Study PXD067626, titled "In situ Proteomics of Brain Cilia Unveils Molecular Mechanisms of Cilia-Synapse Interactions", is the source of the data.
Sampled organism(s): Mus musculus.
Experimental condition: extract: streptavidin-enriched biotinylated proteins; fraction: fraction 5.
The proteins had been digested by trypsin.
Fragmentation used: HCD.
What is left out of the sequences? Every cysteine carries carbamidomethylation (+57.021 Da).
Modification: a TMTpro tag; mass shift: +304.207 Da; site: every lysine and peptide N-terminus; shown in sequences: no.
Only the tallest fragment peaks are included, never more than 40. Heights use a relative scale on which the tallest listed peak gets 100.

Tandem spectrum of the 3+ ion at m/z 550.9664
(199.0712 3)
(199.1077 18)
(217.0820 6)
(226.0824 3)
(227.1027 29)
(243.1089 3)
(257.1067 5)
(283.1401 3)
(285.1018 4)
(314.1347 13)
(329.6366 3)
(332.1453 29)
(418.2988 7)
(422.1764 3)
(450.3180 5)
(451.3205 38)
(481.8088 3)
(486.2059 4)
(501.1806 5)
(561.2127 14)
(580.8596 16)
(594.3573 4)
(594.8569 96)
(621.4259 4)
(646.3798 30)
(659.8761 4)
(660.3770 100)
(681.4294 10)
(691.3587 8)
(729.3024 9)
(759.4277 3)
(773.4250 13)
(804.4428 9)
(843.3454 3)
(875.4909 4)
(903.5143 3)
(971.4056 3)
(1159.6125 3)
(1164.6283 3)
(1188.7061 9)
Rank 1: LPRPPPPEMPES
ID confidence: 0.85
Modifications: only the fixed ones | Chemical formula: C68[13C]7H120N16[15N]2O21S | Precursor error: +0.1 ppm | Backbone bonds with an ion: 5 of 11 | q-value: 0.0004 | Species: Mus musculus | Precursor neutral mass: 1649.877 Da | Specificity: one end was not made by the enzyme
What each peak is: internal-PE-CO at 199.1077 | y(2)-H2O at 217.0820 | internal-PE at 227.1027 | y(3)-H2O at 314.1347 | y(3) at 332.1453 | b(1) at 418.2988 | b(6)++ at 481.8088 | b(8)++ at 594.8569 | b(9)++ at 660.3770 | b(11)++ at 773.4250 | b(8) at 1188.7061